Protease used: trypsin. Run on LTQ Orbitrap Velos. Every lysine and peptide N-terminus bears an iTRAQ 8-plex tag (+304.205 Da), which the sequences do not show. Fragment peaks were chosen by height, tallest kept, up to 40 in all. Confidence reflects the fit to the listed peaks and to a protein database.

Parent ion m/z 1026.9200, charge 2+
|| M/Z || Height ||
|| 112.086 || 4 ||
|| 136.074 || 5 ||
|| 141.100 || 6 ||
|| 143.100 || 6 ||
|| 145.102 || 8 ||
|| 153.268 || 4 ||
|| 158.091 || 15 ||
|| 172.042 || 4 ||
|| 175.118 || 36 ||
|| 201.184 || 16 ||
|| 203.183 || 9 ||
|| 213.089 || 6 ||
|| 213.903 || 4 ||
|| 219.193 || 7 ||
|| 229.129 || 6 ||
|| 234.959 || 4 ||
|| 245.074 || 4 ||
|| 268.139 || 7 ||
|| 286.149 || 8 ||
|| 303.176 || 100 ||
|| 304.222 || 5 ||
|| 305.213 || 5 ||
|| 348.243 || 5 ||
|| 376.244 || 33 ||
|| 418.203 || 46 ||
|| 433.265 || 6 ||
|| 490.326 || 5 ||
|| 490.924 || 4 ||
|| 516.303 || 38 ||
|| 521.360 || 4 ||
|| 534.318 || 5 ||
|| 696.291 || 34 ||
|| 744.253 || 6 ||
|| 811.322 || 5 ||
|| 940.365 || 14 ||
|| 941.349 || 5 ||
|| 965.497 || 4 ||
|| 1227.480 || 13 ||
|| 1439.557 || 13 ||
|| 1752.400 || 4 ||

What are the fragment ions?
175.118: y1 +R
303.176: y3 +GA
418.203: y4 +D
696.291: y6 +YD
811.322: y7 +D
940.365: y8 +E
1227.480: y11 +ATD
1439.557: y13 +PD
376.244: b1 +A
433.265: b2 +G
158.091: y1-17
229.129: y2-17
286.149: y3-17
516.303: b3-98
245.074: internal DE
112.086: R-17 immonium
136.074: Y immonium
305.213: tag ion

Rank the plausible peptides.
  AGT[+79.9663]PDATDEDYDDGAR (confidence 99%)

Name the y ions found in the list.
y1, y3, y4, y6, y7, y8, y11 and y13.

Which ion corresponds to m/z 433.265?
At m/z 433.265 the ion is b2, which denotes the first 2 residues (AG), charge 1+.